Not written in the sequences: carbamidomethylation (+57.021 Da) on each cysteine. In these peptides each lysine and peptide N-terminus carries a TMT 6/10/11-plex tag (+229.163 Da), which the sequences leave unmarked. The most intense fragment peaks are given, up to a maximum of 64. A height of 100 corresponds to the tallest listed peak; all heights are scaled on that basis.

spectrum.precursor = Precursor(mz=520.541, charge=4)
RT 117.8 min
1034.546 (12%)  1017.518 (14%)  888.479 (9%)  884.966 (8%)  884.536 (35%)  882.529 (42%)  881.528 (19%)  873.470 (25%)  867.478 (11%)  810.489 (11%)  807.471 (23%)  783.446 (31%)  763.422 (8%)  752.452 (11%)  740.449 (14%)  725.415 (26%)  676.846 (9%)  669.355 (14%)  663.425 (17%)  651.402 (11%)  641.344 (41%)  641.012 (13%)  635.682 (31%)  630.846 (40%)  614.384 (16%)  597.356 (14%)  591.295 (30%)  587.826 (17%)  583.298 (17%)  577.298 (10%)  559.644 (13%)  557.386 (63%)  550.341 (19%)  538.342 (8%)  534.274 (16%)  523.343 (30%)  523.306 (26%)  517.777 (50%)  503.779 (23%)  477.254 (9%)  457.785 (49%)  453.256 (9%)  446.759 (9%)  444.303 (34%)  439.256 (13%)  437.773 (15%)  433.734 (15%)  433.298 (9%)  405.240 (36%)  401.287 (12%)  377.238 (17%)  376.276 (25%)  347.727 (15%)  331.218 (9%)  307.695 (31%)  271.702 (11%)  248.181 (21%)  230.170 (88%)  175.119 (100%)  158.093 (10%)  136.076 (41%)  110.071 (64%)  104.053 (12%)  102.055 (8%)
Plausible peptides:
1. IRDQYEMPGKLDR [firm]
Mods: only the fixed ones; Theoretical neutral mass: 2078.1348 Da; Bonds covered: 7 of 12; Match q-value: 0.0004; Organism: Mus musculus; Measured neutral mass: 2078.135 Da
Peak labels:
102.055  immonium E
104.053  immonium M
136.076  immonium Y
158.093  y1-NH3
175.119  y1
230.170  tag ion
307.695  b3++
453.256  b5++
457.785  y6++
517.777  b6++
523.306  y7++
559.644  b10+++
583.298  b7++
587.826  y8++
614.384  b3
635.682  b12+++
669.355  y9++
725.415  b4-NH3
740.449  PGKLD internal
888.479  b5-NH3
1017.518  b6-NH3
1034.546  b6
Probably co-isolated: TIIHDTQFK, charge 3, m/z 520.98; its peaks: y1 376.276, b2 444.303, y2 523.343, b3 557.386, y3 651.402, y4 752.452, y5 867.478

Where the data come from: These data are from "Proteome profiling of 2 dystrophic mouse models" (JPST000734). This sample is of Mus musculus origin. The sample: strain: C57BL/6 background; material: tibialis anterior muscle; health: mixed: healthy and Duchenne muscular dystrophy models; time: 16 weeks of age; multiplexed genotypes: wild type, mdx, mdx52 (3 mice each). Proteins were digested with trypsin. Mass spectrometer: Q Exactive. Fragmentation method: HCD.